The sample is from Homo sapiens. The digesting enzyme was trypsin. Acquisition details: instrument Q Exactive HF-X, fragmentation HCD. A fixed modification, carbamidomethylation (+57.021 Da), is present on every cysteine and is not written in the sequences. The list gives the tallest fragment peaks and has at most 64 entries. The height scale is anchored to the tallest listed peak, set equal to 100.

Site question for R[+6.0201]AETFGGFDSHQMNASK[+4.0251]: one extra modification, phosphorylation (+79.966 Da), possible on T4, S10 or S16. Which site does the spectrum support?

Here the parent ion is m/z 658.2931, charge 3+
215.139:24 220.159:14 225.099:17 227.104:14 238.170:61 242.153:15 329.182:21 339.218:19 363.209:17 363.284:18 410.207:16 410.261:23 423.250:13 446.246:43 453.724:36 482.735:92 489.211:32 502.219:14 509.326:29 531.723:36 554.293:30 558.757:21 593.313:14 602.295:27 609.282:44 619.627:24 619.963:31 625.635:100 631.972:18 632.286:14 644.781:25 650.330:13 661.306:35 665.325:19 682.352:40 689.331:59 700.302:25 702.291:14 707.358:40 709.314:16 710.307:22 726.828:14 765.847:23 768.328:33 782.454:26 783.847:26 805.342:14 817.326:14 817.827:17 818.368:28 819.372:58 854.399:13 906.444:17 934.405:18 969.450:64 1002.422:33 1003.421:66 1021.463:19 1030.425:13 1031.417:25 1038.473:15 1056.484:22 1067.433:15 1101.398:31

The fragment evidence, y8^2 at 453.724, y8 at 906.444 and y9 at 1021.463, agrees with T4 but not with S10. y2 at 238.170, y8^2 at 453.724 and y6 at 682.352 can be explained by T4 but not by S16. Site: T4. Peptide: R[+6.0201]AET[+79.9663]FGGFDSHQMNASK[+4.0251].

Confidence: secure
Labelled peaks: 238.170 = y2; 423.250 = y4; 554.293 = y5; 682.352 = y6; 410.207 = y7^2; 906.444 = y8; 453.724 = y8^2; 1021.463 = y9; 363.209 = b3; 805.342 = b7; 1067.433 = b9; 220.159 = y2-18; 665.325 = y6-17; 446.246 = b4-98; 593.313 = b5-98; 650.330 = b6-98; 707.358 = b7-98; 934.405 = b8-18; 969.450 = b9-98; 1056.484 = b10-98; 661.306 = b12-98^2; 726.828 = b13-98^2; 783.847 = b14-98^2; 819.372 = b15-98^2; 625.635 = p-98^3; 225.099 = int(SH)